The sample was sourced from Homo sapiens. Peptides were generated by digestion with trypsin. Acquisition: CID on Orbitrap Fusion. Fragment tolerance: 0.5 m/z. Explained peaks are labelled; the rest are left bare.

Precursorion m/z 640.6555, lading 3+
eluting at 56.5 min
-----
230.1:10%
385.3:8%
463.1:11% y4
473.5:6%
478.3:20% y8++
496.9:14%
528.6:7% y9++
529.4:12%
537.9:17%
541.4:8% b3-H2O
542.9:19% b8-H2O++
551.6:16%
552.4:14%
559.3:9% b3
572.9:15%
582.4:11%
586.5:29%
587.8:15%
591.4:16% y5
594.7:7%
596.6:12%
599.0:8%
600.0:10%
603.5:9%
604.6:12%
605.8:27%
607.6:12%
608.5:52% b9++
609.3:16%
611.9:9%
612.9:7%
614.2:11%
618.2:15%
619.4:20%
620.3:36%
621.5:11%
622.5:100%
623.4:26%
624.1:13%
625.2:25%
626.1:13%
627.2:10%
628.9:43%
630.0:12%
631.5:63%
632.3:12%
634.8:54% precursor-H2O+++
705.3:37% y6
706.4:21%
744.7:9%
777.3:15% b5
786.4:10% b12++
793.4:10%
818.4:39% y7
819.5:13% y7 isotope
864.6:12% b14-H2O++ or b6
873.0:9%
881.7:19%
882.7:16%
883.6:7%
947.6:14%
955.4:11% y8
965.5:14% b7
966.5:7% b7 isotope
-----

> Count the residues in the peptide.
A total of 15 residues.

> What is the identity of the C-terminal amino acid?
That is arginine (R).

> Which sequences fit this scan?
[+229.1629]-NQSFASTHLNQNSSR - 99%